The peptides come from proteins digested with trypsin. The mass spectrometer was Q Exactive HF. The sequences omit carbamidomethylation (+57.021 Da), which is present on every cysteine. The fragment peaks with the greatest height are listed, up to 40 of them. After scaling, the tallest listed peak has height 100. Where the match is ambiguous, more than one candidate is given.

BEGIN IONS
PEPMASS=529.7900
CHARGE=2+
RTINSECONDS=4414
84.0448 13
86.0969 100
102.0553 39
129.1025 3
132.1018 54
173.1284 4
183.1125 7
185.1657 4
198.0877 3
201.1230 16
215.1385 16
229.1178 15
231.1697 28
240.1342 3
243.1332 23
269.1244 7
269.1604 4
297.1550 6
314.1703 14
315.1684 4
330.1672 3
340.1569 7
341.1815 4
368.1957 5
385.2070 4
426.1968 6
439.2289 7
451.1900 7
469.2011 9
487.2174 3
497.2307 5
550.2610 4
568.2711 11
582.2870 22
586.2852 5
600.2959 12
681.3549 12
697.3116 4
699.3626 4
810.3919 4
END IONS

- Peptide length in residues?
  It has 11 residues.

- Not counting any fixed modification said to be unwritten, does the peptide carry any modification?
  No.

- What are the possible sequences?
  IEAAGGTVEVI - 0.99

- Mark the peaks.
  immonium E-H2O = 84.0448 | immonium L/I = 86.0969 | immonium E = 102.0553 | y1 = 132.1018 | int(TV-CO) = 173.1284 | int(TV-H2O) = 183.1125 | int(TV) = 201.1230 | a2 = 215.1385 | int(VE) = 229.1178 | y2 = 231.1697 | b2 = 243.1332 | b3 = 314.1703 | int(TVE) = 330.1672 | b4 = 385.2070 | b7-H2O = 582.2870 | b7 = 600.2959 | b8-H2O = 681.3549 | b8 = 699.3626 | b9-H2O = 810.3919

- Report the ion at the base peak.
  m/z 86.0969 is due to immonium L/I, that is, the immonium ion of leucine or isoleucine.